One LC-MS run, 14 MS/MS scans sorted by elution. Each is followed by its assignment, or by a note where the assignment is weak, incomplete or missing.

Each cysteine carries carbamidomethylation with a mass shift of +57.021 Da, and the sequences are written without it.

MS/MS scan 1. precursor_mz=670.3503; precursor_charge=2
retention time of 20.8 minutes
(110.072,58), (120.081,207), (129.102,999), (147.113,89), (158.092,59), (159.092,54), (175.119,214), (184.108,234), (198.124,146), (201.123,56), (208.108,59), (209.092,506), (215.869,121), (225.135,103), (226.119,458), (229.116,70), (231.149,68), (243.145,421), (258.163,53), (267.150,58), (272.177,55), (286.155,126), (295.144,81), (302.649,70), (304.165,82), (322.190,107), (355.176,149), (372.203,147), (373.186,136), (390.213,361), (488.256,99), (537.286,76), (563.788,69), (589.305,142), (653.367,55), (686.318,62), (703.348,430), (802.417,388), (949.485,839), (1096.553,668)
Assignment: NKFFVNTANAGR selected as M+1 (confidence 0.99)
Calculated mass: 1337.6840 Da; Explained intensity: 61%; Source protein: Filamin (EmuJ_000859700, A0A068YFL8)
Peak assignments: [(175.12, "y1 +R"), (488.26, "y5"), (589.31, "y6 +T"), (703.35, "y7 +N"), (802.42, "y8 +V"), (949.49, "y9 +F"), (1096.55, "y10 +F"), (243.15, "b2 +NK"), (390.21, "b3 +F"), (537.29, "b4 +F"), (158.09, "y1-NH3"), (686.32, "y7-NH3"), (225.14, "b2-H2O"), (226.12, "b2-NH3"), (372.20, "b3-H2O"), (373.19, "b3-NH3"), (267.15, "int. FF-CO"), (295.14, "int. FF"), (120.08, "imm(F)")]

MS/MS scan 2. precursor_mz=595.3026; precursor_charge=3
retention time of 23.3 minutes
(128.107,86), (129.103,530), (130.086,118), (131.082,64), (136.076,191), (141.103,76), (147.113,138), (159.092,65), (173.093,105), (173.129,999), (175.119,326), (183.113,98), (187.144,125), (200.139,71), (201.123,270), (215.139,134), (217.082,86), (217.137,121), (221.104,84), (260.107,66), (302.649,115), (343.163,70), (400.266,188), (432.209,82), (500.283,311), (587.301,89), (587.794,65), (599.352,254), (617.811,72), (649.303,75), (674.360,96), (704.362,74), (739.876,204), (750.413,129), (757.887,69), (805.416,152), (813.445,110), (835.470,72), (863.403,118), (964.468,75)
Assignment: TQGMAVTMGDKISTSQK selected as M+1 (confidence 0.60); alternatively none of these (confidence 0.40)
Peak assignments: [(147.11, "y1 +K"), (129.10, "y1-H2O"), (130.09, "y1-NH3"), (173.09, "y3-NH3++"), (674.36, "y13-H2O++"), (739.88, "y14-H2O++")]

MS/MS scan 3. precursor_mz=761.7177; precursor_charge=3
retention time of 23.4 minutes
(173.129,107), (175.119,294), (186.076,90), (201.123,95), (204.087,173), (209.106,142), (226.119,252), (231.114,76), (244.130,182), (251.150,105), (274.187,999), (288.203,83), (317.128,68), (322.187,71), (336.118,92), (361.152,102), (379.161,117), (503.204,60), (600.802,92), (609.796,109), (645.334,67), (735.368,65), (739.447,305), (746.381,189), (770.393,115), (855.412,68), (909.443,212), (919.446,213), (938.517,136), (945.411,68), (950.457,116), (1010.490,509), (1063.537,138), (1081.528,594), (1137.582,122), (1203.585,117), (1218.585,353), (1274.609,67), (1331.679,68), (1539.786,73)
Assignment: LSDKGAYSQIHATYTQQDVR selected as M+2 (confidence 0.99)
Calculated mass: 2280.1135 Da; Explained intensity: 73%; Source protein: Beta-hexosaminidase (EmuJ_000901900, A0A068YGA1)
Peak assignments: [(175.12, "y1 +R"), (274.19, "y2 +V"), (645.33, "y5 +QQD"), (746.38, "y6 +T"), (909.44, "y7 +Y"), (1010.49, "y8 +T"), (1081.53, "y9 +A"), (1218.59, "y10 +H"), (609.80, "y10++"), (1331.68, "y11 +I"), (855.41, "y14++ +YSQ"), (919.45, "y16++ +GA"), (201.12, "b2 +LS"), (735.37, "b7"), (950.46, "b9 +SQ"), (1063.54, "b10 +I"), (600.80, "b11++ +H"), (173.13, "a2"), (209.11, "int. HA"), (244.13, "int. DK"), (251.15, "int. IH"), (322.19, "int. IHA"), (361.15, "int. YSQ-H2O"), (379.16, "int. YSQ")]

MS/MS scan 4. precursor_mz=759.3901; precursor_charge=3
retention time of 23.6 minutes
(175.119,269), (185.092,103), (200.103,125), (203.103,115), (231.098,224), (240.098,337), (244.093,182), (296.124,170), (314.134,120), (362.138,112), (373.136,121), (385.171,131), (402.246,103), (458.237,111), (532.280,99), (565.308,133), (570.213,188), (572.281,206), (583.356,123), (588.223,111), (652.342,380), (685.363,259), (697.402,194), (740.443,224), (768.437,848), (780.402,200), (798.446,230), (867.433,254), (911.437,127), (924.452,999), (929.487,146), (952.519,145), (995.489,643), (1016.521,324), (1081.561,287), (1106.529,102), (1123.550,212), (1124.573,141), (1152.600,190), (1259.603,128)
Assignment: VIRVDNAPSEAQAGSQSYQVR selected as M+1 (confidence 0.99)
Calculated mass: 2274.1353 Da; Explained intensity: 66%; Source protein: Synaptotagmin (EmuJ_000470900, A0A068Y5C2)
Peak assignments: [(175.12, "y1 +R"), (402.25, "y3 +QV"), (565.31, "y4 +Y"), (652.34, "y5 +S"), (780.40, "y6 +Q"), (867.43, "y7 +S"), (924.45, "y8 +G"), (995.49, "y9 +A"), (1123.55, "y10 +Q"), (583.36, "b5"), (697.40, "b6 +N"), (768.44, "b7 +A"), (952.52, "b9 +PS"), (1081.56, "b10 +E"), (1152.60, "b11 +A"), (1106.53, "y10-NH3"), (532.28, "b10-H2O++"), (740.44, "a7"), (185.09, "int. PS"), (200.10, "int. AQ"), (296.12, "int. PSE-H2O"), (314.13, "int. PSE"), (385.17, "int. APSE")]

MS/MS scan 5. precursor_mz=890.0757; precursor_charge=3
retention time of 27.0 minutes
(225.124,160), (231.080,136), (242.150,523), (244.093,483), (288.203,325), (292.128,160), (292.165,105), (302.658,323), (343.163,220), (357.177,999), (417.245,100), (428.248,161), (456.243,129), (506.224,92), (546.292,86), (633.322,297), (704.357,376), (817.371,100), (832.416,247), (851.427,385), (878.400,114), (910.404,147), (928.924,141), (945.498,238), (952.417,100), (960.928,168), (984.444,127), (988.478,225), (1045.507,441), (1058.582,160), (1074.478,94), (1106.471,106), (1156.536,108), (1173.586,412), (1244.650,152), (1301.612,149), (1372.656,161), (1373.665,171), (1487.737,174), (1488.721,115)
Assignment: IQDVYQTGENM[Oxidation]AQQGHFASEEIR selected as M+1 (confidence 0.99)
Calculated mass: 2666.2031 Da; Explained intensity: 73%; Source protein: Spectrin alpha actinin (EmuJ_000151600, A0A087VZH0)
Peak assignments: [(288.20, "y2 +IR"), (417.25, "y3 +E"), (546.29, "y4 +E"), (633.32, "y5 +S"), (704.36, "y6 +A"), (851.43, "y7 +F"), (988.48, "y8 +H"), (1045.51, "y9 +G"), (1301.61, "y11 +QQ"), (1372.66, "y12 +A"), (817.37, "y14++ +NM[Oxidation]"), (910.40, "y16++ +GE"), (960.93, "y17++ +T"), (242.15, "b2 +IQ"), (357.18, "b3 +D"), (456.24, "b4 +V"), (1156.54, "y10-NH3"), (878.40, "y16-CH4SO++"), (928.92, "y17-CH4SO++"), (952.42, "y17-NH3++"), (225.12, "b2-NH3"), (428.25, "a4"), (244.09, "int. QD"), (292.13, "int. YQ"), (343.16, "int. QDV"), (506.22, "int. QDVY"), (1373.67, "y12 iso1")]

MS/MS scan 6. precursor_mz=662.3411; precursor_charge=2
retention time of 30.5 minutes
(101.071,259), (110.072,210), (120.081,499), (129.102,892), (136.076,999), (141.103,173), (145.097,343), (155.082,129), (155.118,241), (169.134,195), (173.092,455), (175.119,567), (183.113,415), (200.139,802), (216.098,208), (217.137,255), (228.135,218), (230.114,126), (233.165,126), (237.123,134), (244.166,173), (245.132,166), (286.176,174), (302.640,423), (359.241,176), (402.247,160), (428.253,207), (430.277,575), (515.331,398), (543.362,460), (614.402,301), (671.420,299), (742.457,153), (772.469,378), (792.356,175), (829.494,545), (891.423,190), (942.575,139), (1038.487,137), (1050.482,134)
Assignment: TALFVCDIQEK (confidence 0.70); alternatively none of these (confidence 0.30)
Peak assignments: [(792.36, "y6"), (891.42, "y7 +V"), (1038.49, "y8 +F"), (173.09, "b2 +TA"), (286.18, "b3 +L"), (129.10, "y1-H2O"), (155.08, "b2-H2O"), (145.10, "a2"), (101.07, "imm(Q)"), (120.08, "imm(F)")]

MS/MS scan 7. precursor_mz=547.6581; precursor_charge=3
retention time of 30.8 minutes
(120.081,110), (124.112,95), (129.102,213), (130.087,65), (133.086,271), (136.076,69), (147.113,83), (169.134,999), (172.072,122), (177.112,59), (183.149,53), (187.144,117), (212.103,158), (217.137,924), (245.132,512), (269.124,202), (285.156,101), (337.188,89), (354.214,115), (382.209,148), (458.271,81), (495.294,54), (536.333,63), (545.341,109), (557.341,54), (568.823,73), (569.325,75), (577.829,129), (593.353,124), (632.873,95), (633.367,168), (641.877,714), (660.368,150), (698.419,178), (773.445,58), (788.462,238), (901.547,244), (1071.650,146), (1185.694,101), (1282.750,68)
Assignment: LMIPNGLIKDRIEK selected as M+1 (confidence 0.99)
Calculated mass: 1638.9491 Da; Explained intensity: 67%; Source protein: Hypoxanthine phosphoribosyltransferase (EmuJ_000758800, A0A068YCV1)
Peak assignments: [(147.11, "y1 +K"), (545.34, "y4 +RIE"), (660.37, "y5 +D"), (788.46, "y6 +K"), (901.55, "y7 +I"), (1071.65, "y9 +GL"), (536.33, "y9++"), (1185.69, "y10 +N"), (593.35, "y10++"), (1282.75, "y11 +P"), (641.88, "y11++"), (698.42, "y12++ +I"), (245.13, "b2 +LM"), (129.10, "y1-H2O"), (130.09, "y1-NH3"), (632.87, "y11-H2O++"), (633.37, "y11-NH3++"), (217.14, "a2"), (172.07, "int. NG"), (212.10, "int. PN"), (269.12, "int. PNG"), (285.16, "int. NGL"), (382.21, "int. IPNG"), (495.29, "int. PNGLI")]

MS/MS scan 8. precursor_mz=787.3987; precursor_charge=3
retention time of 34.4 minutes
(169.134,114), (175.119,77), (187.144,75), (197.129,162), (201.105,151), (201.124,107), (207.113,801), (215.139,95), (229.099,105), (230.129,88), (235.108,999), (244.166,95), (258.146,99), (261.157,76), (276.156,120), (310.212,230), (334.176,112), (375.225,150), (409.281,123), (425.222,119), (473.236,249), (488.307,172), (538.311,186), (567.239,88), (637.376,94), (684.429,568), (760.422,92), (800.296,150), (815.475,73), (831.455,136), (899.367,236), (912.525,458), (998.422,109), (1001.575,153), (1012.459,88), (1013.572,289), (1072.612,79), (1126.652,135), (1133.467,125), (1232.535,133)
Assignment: YAVTECASHNVITPMPVLVEK selected as M+2 (confidence 0.99)
Calculated mass: 2357.1759 Da; Explained intensity: 76%
Peak assignments: [(276.16, "y2 +EK"), (375.23, "y3 +V"), (488.31, "y4 +L"), (684.43, "y6 +PV"), (815.48, "y7 +M"), (912.53, "y8 +P"), (1013.57, "y9 +T"), (1126.65, "y10 +I"), (235.11, "b2 +YA"), (334.18, "b3 +V"), (1133.47, "b10"), (567.24, "b10++"), (1232.54, "b11 +V"), (258.15, "y2-H2O"), (207.11, "a2"), (169.13, "int. PV-CO"), (187.14, "int. IT-CO"), (197.13, "int. PV"), (201.11, "int. PM-CO"), (201.12, "int. VT"), (215.14, "int. IT"), (229.10, "int. PM"), (310.21, "int. PVL"), (409.28, "int. PVLV"), (425.22, "int. PMPV"), (637.38, "int. PMPVLV")]

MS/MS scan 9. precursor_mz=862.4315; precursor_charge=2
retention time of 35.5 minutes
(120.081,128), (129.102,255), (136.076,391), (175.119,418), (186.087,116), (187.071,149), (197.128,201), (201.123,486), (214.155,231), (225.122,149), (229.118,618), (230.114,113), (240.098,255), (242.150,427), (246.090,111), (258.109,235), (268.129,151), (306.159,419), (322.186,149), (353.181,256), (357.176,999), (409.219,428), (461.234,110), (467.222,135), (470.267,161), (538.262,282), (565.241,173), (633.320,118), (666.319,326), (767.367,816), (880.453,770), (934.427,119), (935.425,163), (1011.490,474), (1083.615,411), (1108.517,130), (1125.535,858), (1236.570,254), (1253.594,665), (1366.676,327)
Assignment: VEQLQNMLTQESFR selected as M+1 (confidence 0.99)
Calculated mass: 1721.8407 Da; Explained intensity: 73%; Source protein: Nonmuscle myosin II heavy chain (EmuJ_000250300, A0A087W258)
Peak assignments: [(175.12, "y1 +R"), (322.19, "y2 +F"), (409.22, "y3 +S"), (538.26, "y4 +E"), (666.32, "y5 +Q"), (767.37, "y6 +T"), (880.45, "y7 +L"), (1011.49, "y8 +M"), (1125.54, "y9 +N"), (1253.59, "y10 +Q"), (1366.68, "y11 +L"), (229.12, "b2 +VE"), (357.18, "b3 +Q"), (1108.52, "y9-NH3"), (1236.57, "y10-NH3"), (201.12, "a2"), (214.16, "int. QL-CO"), (230.11, "int. TQ"), (240.10, "int. EQ-H2O"), (242.15, "int. QL"), (246.09, "int. NM"), (258.11, "int. EQ"), (120.08, "imm(F)")]

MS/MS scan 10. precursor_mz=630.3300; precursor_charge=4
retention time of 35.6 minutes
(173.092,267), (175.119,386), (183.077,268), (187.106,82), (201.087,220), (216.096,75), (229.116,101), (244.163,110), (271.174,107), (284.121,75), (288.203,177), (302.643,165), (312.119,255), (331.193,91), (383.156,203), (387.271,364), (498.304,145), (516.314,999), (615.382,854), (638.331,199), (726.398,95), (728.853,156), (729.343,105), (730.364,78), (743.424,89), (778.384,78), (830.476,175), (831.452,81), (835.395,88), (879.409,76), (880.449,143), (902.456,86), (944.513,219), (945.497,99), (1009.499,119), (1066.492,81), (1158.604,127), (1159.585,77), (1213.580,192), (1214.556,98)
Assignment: EAEAVRLEEGFKDVNSQVEVLR selected as M+1 (confidence 0.90)
Calculated mass: 2516.2871 Da; Explained intensity: 79%; Source protein: Tropomyosin (EmuJ_000787700, A0A068Y6X9)
Peak assignments: [(175.12, "y1 +R"), (288.20, "y2 +L"), (387.27, "y3 +V"), (516.31, "y4 +E"), (615.38, "y5 +V"), (830.48, "y7 +SQ"), (944.51, "y8 +N"), (1158.60, "y10 +DV"), (201.09, "b2 +EA"), (271.17, "y2-NH3"), (498.30, "y4-H2O"), (183.08, "b2-H2O"), (312.12, "b3-H2O"), (383.16, "b4-H2O"), (638.33, "b6-H2O"), (880.45, "b8-H2O"), (1009.50, "b9-H2O"), (1213.58, "b11-H2O"), (728.85, "b13-H2O++"), (729.34, "b13-NH3++"), (173.09, "a2"), (216.10, "int. SQ"), (229.12, "int. VE")]

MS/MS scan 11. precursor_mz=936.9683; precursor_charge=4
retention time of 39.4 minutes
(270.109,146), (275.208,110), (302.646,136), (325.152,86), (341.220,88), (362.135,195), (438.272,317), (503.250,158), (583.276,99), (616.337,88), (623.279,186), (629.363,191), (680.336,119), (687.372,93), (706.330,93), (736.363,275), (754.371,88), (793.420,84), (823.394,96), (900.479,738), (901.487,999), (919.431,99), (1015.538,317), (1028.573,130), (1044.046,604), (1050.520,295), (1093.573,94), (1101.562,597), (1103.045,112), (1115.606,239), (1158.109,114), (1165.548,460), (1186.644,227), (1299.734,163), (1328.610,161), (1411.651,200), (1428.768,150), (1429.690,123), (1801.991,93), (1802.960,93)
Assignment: GDAEIHISNIDYTIDGPMPLYELASKPSSPQEKK selected as M+1 (confidence 0.99)
Calculated mass: 3742.8400 Da; Explained intensity: 81%; Source protein: Acetyl coenzyme A hydrolase transferase (EmuJ_001087900, A0A068YM40)
Peak assignments: [(275.21, "y2 +KK"), (629.36, "y5 +PQE"), (900.48, "y8 +PSS"), (1028.57, "y9 +K"), (1115.61, "y10 +S"), (1186.64, "y11 +A"), (1299.73, "y12 +L"), (1428.77, "y13 +E"), (901.49, "y16++ +PLY"), (1015.54, "y18++ +PM"), (1044.05, "y19++ +G"), (1101.56, "y20++ +D"), (1158.11, "y21++ +I"), (623.28, "b6"), (736.36, "b7 +I"), (823.39, "b8 +S"), (1050.52, "b10 +NI"), (1165.55, "b11 +D"), (583.28, "b11++"), (1328.61, "b12 +Y"), (919.43, "b9-H2O"), (1411.65, "b13-H2O"), (706.33, "b13-H2O++"), (270.11, "int. DGP"), (503.25, "int. PLYE"), (616.34, "int. PLYEL"), (687.37, "int. PLYELA")]

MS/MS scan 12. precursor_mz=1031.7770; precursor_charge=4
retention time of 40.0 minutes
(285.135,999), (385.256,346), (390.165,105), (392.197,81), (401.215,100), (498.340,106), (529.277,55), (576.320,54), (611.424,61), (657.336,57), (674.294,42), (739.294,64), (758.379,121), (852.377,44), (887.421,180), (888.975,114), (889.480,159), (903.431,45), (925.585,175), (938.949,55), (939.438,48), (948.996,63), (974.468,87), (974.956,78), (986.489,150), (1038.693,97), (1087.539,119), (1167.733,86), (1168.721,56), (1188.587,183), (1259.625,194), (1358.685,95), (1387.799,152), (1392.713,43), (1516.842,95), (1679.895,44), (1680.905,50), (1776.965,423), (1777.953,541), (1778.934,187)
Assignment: KHDIYISCVSHDHNVAAKPFFIALVATTVETQQPER selected as M+2 (confidence 0.75); alternatively KHDIYISCVSHDHN[Deamidated]VAAKPFFIALVATTVETQQPER selected as M+1 (confidence 0.15)
Deamidation and a 13C precursor both add about 1 Da.
Source protein: Rab GDP dissociation inhibitor (EmuJ_000767200, A0A068YD19)
Peak assignments (first sequence): [(401.22, "y3 +PER"), (529.28, "y4 +Q"), (758.38, "y6 +TQ"), (887.42, "y7 +E"), (986.49, "y8 +V"), (1087.54, "y9 +T"), (1188.59, "y10 +T"), (1259.63, "y11 +A"), (1358.69, "y12 +V"), (657.34, "b5"), (903.43, "b15++"), (938.95, "b16++ +A"), (974.47, "b17++ +A"), (392.20, "int. PFF"), (576.32, "int. PFFIA")]

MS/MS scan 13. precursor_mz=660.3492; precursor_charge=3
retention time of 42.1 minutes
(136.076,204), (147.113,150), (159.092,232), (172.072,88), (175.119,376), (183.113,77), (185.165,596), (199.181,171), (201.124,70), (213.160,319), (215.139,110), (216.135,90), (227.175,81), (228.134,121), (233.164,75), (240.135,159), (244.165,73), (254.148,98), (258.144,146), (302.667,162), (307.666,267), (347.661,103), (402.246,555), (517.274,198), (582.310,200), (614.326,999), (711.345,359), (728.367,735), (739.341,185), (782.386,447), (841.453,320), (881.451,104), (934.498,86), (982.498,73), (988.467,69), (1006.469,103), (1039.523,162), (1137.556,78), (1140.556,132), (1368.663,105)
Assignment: EKWQFGFTLINPDLNR selected as M+1 (confidence 0.90)
Calculated mass: 1977.0108 Da; Explained intensity: 56%; Source protein: Mitochondrial import receptor subunit TOM40 homolog (EmuJ_001171800, A0A068XU37)
Peak assignments: [(175.12, "y1 +R"), (402.25, "y3 +LN"), (517.27, "y4 +D"), (614.33, "y5 +P"), (307.67, "y5++"), (728.37, "y6 +N"), (841.45, "y7 +I"), (258.14, "b2 +EK"), (711.35, "y6-NH3"), (240.14, "b2-H2O"), (199.18, "int. LI-CO"), (215.14, "int. TL"), (227.18, "int. LI"), (228.13, "int. IN"), (159.09, "imm(W)")]

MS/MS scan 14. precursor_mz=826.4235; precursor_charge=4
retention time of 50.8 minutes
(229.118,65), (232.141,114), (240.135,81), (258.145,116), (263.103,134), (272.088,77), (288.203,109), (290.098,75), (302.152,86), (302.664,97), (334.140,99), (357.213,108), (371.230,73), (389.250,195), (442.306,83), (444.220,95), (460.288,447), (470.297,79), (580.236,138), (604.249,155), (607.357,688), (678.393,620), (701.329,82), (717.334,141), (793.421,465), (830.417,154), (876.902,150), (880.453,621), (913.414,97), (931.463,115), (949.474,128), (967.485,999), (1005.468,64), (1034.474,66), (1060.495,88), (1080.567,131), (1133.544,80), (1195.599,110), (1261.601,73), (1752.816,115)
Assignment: LVLGSPGFYDLFGHVQGTAFDISSDAFATLR selected as M+1 (confidence 0.90)
Calculated mass: 3300.6455 Da; Explained intensity: 76%; Source protein: Calcium binding protein 39 (EmuJ_000203600, A0A087W0P8)
Peak assignments: [(288.20, "y2 +LR"), (389.25, "y3 +T"), (460.29, "y4 +A"), (607.36, "y5 +F"), (678.39, "y6 +A"), (793.42, "y7 +D"), (880.45, "y8 +S"), (967.49, "y9 +S"), (1080.57, "y10 +I"), (1195.60, "y11 +D"), (470.30, "b5"), (949.47, "y9-H2O"), (442.31, "a5"), (229.12, "int. DL"), (240.14, "int. LGS-H2O"), (258.15, "int. LGS"), (263.10, "int. FD"), (272.09, "int. SSD-H2O"), (290.10, "int. SSD"), (302.15, "int. PGF"), (334.14, "int. AFD"), (357.21, "int. VLGS"), (580.24, "int. PGFYD")]

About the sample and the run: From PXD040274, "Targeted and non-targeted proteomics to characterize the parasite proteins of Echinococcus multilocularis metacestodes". The sample material stems from Echinococcus multilocularis. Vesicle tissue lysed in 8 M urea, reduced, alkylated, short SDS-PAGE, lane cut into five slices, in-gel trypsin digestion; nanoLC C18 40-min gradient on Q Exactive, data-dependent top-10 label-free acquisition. Recorded for this sample: material: metacestode vesicle tissue; method: nanoLC C18, Q Exactive, data-dependent label-free. The enzyme used for digestion was trypsin. Fragmentation = HCD.